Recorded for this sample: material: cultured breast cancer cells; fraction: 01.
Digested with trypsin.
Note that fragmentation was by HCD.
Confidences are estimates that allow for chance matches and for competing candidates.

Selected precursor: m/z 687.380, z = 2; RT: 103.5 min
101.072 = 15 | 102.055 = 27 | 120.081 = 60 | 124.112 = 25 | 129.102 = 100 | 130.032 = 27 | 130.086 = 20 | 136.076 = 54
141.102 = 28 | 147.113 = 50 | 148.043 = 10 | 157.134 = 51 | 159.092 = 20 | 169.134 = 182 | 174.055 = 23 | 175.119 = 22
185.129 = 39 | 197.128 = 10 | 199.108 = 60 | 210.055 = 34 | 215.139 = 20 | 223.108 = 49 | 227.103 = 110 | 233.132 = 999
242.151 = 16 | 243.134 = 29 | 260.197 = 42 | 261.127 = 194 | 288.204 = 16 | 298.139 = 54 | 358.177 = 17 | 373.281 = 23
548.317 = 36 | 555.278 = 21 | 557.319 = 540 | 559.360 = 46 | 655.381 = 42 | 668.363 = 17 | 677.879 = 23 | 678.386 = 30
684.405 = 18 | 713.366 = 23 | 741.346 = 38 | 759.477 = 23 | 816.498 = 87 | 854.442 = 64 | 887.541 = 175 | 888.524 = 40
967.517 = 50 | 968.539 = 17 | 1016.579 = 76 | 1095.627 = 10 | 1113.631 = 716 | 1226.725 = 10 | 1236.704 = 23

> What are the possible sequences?
M(ox)LPEAGSLWLLK, 0.99

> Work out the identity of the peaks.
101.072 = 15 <?> | 102.055 = 27 <immonium E> | 120.081 = 60 <?> | 124.112 = 25 <?> | 129.102 = 100 <y1-18> | 130.032 = 27 <?> | 130.086 = 20 <y1-17> | 136.076 = 54 <?>
141.102 = 28 <?> | 147.113 = 50 <y1> | 148.043 = 10 <?> | 157.134 = 51 <?> | 159.092 = 20 <immonium W> | 169.134 = 182 <?> | 174.055 = 23 <?> | 175.119 = 22 <?>
185.129 = 39 <?> | 197.128 = 10 <b2-64> | 199.108 = 60 <internal-PE-28> | 210.055 = 34 <?> | 215.139 = 20 <?> | 223.108 = 49 <?> | 227.103 = 110 <internal-PE> | 233.132 = 999 <a2>
242.151 = 16 <?> | 243.134 = 29 <?> | 260.197 = 42 <y2> | 261.127 = 194 <b2> | 288.204 = 16 <?> | 298.139 = 54 <internal-PEA> | 358.177 = 17 <b3> | 373.281 = 23 <y3>
548.317 = 36 <y10-18^2+> | 555.278 = 21 <internal-PEAGSL> | 557.319 = 540 <y10^2+> | 559.360 = 46 <y4> | 655.381 = 42 <prec-64^2+> | 668.363 = 17 <?> | 677.879 = 23 <?> | 678.386 = 30 <?>
684.405 = 18 <?> | 713.366 = 23 <?> | 741.346 = 38 <?> | 759.477 = 23 <y6> | 816.498 = 87 <y7> | 854.442 = 64 <?> | 887.541 = 175 <y8> | 888.524 = 40 <?>
967.517 = 50 <?> | 968.539 = 17 <?> | 1016.579 = 76 <y9> | 1095.627 = 10 <y10-18> | 1113.631 = 716 <y10> | 1226.725 = 10 <y11> | 1236.704 = 23 <?>

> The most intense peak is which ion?
m/z 233.132 = a2; the first 2 residues (ML), charge 1+, minus CO.